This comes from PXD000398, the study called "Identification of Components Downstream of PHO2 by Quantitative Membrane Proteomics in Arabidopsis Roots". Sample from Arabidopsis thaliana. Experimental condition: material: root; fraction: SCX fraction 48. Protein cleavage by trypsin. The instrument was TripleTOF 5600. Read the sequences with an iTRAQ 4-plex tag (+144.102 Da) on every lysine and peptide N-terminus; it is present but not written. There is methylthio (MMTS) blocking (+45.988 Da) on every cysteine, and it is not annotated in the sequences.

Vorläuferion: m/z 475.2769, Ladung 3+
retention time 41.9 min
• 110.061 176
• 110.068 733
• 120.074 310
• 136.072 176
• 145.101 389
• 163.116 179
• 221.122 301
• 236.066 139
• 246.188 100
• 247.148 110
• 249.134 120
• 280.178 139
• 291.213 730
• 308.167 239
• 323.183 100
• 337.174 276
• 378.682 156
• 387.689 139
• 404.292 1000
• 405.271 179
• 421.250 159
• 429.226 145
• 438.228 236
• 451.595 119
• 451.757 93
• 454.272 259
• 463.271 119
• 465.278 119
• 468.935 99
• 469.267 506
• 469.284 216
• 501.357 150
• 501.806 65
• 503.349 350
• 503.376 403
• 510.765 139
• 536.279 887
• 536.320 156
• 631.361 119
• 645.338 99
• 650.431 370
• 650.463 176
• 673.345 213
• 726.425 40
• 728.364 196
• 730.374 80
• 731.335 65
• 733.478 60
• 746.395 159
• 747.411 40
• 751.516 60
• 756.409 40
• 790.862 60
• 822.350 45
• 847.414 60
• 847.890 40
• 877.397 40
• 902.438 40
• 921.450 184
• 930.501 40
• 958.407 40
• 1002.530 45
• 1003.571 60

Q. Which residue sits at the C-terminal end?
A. Lysine (K).

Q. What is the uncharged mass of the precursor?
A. First m/z − 1.00728, then × 3: 1422.809 Da.

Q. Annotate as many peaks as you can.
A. y1 291.213, y2 404.292, y3 503.376, y4 650.431, y7 1003.571, b1 308.167, b2 421.250, b3 536.279, b4 673.345, b4 2+ 337.174, b5 2+ 387.689, b6 921.450, b7 2+ 510.765, y5-H2O 733.478, b7-H2O 1002.530, a1 280.178, parent-H2O 3+ 469.267, imm H 110.068, imm Y 136.072

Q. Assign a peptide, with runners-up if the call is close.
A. {"YIDHTFVLK": 0.99}

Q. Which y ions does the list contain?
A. y1, y2, y3, y4 and y7.

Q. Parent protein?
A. Serine/threonine protein phosphatase 2A 55 kDa regulatory subunit B' delta isoform (B'DELTA, Q9ZQY6), residues 193 to 201; number of other genes with the same peptide: 2.

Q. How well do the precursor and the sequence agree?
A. Against the calculated m/z of 475.2778, the error is -1.8 ppm.